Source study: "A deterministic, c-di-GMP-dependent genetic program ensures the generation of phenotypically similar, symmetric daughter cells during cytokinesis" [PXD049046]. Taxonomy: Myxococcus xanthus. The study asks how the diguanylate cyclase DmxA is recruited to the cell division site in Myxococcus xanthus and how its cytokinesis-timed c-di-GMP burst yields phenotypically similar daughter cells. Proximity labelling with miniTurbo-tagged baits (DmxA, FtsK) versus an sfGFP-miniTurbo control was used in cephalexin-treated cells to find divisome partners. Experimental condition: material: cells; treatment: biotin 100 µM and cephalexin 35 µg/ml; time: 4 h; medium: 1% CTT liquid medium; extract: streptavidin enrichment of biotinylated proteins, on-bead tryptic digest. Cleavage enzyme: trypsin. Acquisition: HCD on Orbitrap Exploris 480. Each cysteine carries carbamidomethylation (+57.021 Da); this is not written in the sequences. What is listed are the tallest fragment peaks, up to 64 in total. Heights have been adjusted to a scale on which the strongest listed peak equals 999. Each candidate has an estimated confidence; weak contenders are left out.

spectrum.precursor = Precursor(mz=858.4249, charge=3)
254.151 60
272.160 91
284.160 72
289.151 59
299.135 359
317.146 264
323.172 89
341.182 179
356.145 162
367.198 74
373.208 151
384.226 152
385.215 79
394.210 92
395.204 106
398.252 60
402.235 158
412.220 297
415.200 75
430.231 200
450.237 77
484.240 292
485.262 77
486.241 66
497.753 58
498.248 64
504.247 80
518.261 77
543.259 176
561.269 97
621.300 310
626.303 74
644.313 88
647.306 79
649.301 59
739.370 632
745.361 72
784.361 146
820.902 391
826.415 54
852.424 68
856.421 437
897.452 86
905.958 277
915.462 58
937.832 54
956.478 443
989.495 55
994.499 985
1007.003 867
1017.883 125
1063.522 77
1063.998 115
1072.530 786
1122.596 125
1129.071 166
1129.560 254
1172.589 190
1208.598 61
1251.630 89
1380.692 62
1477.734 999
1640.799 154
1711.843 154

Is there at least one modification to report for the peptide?
Negative.

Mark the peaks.
internal-ASL-H2O = 254.151; internal-ASL = 272.160; a4 = 289.151; b4-H2O = 299.135; b4 = 317.146; internal-PEE = 356.145; internal-TTVA = 373.208; y3 = 395.204; a5 = 402.235; b5-H2O = 412.220; b5 = 430.231; internal-PEEK = 484.240; y8²⁺ = 497.753; b6-H2O = 543.259; b6 = 561.269; y5 = 621.300; b7-H2O = 644.313; y12²⁺ = 739.370; b8-H2O = 745.361; y6 = 784.361; y13²⁺ = 820.902; precursor-H2O³⁺ = 852.424; y14²⁺ = 856.421; y7 = 897.452; y15²⁺ = 905.958; b10-H2O = 915.462; y16²⁺ = 956.478; y8 = 994.499; y17²⁺ = 1007.003; y18-H2O²⁺ = 1063.522; y18-NH3²⁺ = 1063.998; y18²⁺ = 1072.530; y9 = 1122.596; y19²⁺ = 1129.071; y20²⁺ = 1172.589; y10 = 1251.630; y11 = 1380.692; y12 = 1477.734; y13 = 1640.799; y14 = 1711.843

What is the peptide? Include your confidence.
TGASLMTTVAYPEEKPIYPEGYR - 99%

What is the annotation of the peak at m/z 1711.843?
You are looking at y14 at m/z 1711.843, which corresponds to the last 14 residues (AYPEEKPIYPEGYR), charge 1+.

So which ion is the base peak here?
m/z 1477.734 is due to y12, that is, the last 12 residues (PEEKPIYPEGYR), charge 1+.